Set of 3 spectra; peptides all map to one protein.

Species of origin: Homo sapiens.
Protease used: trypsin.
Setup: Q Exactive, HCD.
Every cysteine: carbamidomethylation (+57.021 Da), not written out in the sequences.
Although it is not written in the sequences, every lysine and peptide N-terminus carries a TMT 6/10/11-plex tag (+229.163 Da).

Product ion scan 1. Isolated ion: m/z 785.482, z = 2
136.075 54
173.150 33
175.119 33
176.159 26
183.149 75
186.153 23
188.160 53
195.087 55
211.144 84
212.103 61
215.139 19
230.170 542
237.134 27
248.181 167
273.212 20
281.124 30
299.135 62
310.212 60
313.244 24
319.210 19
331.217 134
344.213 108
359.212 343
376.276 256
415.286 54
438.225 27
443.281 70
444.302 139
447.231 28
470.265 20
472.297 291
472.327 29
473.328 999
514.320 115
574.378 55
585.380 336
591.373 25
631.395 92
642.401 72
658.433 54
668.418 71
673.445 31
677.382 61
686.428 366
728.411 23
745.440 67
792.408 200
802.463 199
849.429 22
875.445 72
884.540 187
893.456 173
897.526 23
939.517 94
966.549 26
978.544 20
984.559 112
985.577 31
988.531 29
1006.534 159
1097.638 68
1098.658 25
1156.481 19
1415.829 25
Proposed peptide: EILTPNSIPK
Assignment confidence: 99%
Fragment assignments: 183.149 = internal IP-CO, 211.144 = internal IP, 212.103 = internal PN, 215.139 = internal LT, 230.170 = cleaved tag, 281.124 = internal PNS-H2O, 299.135 = internal PNS, 331.217 = a1, 359.212 = b1, 376.276 = y1, 444.302 = a2, 472.297 = b2, 473.328 = y2, 585.380 = b3, 658.433 = a4, 668.418 = b4-H2O, 673.445 = y4, 686.428 = b4, 884.540 = y6, 897.526 = b6, 966.549 = b7-H2O, 984.559 = b7, 1097.638 = b8

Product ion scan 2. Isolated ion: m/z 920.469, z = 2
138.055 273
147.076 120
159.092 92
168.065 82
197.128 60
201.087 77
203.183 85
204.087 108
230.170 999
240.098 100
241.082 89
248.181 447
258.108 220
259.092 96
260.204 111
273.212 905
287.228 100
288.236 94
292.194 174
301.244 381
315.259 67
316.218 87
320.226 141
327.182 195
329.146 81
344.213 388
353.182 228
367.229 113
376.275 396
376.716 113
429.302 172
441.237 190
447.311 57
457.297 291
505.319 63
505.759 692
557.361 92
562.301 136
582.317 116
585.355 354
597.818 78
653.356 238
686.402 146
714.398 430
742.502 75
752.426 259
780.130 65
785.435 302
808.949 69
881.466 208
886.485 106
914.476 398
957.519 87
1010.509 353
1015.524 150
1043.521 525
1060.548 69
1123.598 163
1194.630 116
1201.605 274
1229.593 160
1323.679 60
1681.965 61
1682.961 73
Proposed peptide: HSQAVEELAEQLEQ
Assignment confidence: 99%
Fragment assignments: 147.076 = y1, 230.170 = cleaved tag, 258.108 = y2-H2O, 259.092 = y2-NH3, 329.146 = internal AEQ, 367.229 = b1, 505.759 = b7(2+), 562.301 = b8(2+), 582.317 = b3, 597.818 = b9(2+), 653.356 = b4, 752.426 = b5, 881.466 = b6, 1010.509 = b7, 1123.598 = b8, 1194.630 = b9, 1323.679 = b10

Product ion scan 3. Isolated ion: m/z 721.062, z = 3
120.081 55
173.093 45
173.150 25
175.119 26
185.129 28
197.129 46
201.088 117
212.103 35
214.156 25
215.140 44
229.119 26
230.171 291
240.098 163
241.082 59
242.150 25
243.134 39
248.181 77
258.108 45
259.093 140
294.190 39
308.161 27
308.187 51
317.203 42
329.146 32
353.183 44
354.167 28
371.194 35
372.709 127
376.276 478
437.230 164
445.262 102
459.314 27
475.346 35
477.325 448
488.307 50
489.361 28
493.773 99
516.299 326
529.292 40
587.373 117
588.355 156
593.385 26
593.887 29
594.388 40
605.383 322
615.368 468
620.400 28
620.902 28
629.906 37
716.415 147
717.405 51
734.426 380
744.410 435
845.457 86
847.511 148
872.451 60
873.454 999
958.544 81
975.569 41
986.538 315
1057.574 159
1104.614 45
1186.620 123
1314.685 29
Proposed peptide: SQAVEELAEQLEQTK
Assignment confidence: 99%
Fragment assignments: 173.093 = internal AE-CO, 185.129 = internal LA, 201.088 = internal AE, 214.156 = internal QL-CO, 215.140 = internal EL-CO, 229.119 = internal VE, 230.171 = cleaved tag, 240.098 = internal EQ-H2O, 241.082 = internal EE-H2O, 242.150 = internal QL, 243.134 = internal EL, 258.108 = internal EQ, 259.093 = internal EE, 294.190 = y3-H2O(2+), 317.203 = b1, 329.146 = internal AEQ, 353.183 = internal EQL-H2O, 371.194 = internal EQL, 376.276 = y1, 445.262 = b2, 459.314 = y2-H2O, 477.325 = y2, 488.307 = a3, 516.299 = b3, 587.373 = y3-H2O, 588.355 = y3-NH3, 605.383 = y3, 615.368 = b4, 716.415 = y4-H2O, 717.405 = y4-NH3, 734.426 = y4, 744.410 = b5, 845.457 = a6, 847.511 = y5, 873.454 = b6, 958.544 = y6-NH3, 975.569 = y6, 986.538 = b7, 1057.574 = b8, 1104.614 = y7, 1186.620 = b9, 1314.685 = b10

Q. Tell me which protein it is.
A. Myosin-9 (MYH9, P35579).